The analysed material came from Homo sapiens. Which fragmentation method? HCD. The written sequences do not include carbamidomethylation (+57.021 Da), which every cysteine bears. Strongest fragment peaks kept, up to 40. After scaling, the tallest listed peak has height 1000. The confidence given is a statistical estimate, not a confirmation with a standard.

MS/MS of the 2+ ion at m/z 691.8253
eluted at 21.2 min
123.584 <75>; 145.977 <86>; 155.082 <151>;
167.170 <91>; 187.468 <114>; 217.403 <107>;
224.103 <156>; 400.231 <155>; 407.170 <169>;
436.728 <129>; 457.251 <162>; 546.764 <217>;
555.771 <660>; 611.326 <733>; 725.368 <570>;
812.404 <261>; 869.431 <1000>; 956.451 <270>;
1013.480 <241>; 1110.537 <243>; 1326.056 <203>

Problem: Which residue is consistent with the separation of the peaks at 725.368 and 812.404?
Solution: The residue matching the gap of 87.036 is serine (S), residue mass 87.032.

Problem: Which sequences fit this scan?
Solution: GASGPGSGSGGPGGPAGR
Confidence: very strong, 99%

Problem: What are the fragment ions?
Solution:
m/z 400.231: y4
m/z 457.251: y5
m/z 611.326: y7
m/z 725.368: y9
m/z 812.404: y10
m/z 869.431: y11
m/z 956.451: y12
m/z 1013.480: y13
m/z 1110.537: y14
m/z 555.771: y14++
m/z 546.764: y14-H2O++
m/z 155.082: int(GP)

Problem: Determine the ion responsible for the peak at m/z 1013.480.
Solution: m/z: 1013.480 | Ion: y13 | Description: the last 13 residues (GSGSGGPGGPAGR), charge 1+

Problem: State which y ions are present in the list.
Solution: y4, y5, y7, y9, y10, y11, y12, y13 and y14.

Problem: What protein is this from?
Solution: CCR4-NOT transcription complex subunit 11 (CNOT11, Q9UKZ1), residues 43 to 60.